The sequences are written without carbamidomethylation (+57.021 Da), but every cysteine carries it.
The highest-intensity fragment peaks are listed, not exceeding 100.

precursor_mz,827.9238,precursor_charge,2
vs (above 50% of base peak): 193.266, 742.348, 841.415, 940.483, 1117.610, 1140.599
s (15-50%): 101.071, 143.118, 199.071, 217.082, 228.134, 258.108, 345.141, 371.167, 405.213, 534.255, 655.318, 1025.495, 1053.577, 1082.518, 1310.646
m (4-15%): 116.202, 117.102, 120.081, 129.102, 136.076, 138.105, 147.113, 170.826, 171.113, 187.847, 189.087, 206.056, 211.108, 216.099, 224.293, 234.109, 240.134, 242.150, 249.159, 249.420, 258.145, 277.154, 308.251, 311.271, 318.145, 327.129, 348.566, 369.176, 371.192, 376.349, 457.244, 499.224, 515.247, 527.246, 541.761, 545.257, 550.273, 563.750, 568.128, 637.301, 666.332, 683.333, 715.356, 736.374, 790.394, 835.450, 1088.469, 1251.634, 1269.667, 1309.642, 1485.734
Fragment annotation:
234.109  y2 +QS
371.167  y3 +H
499.224  y4 +Q
655.318  y6 +GV
742.348  y7 +S
841.415  y8 +V
940.483  y9 +V
1053.577  y10 +L
1140.599  y11 +S
171.113  b2 +GI
258.145  b3 +S
515.247  b5 +EQ
715.356  b7 +SL
216.099  y2-18
217.082  y2-17
637.301  y6-18
1251.634  y12-17
240.134  b3-18
369.176  b4-18
143.118  a2
228.134  int(VQ)
258.108  int(EQ)
327.129  int(SEQ-18)
345.141  int(SEQ)
101.071  immonium Q
What it could be:
#1 GISEQSLVVSGVQHQS, confident
Molecular formula: C69H115N21O26 | Share of listed intensity explained: 54% | Protein: Alpha-2-antiplasmin (SERPINF2, P08697) | Species: Homo sapiens | Observed mass: 1653.833 Da | Residues the ladder does not order: G1-I2, E4-Q5, G11-V12, Q15-S16

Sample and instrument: Sample from Homo sapiens. Conditions of this sample: extract: depleted plasma, basic reversed-phase peptide fraction; fraction: 6. The method of fragmentation was HCD.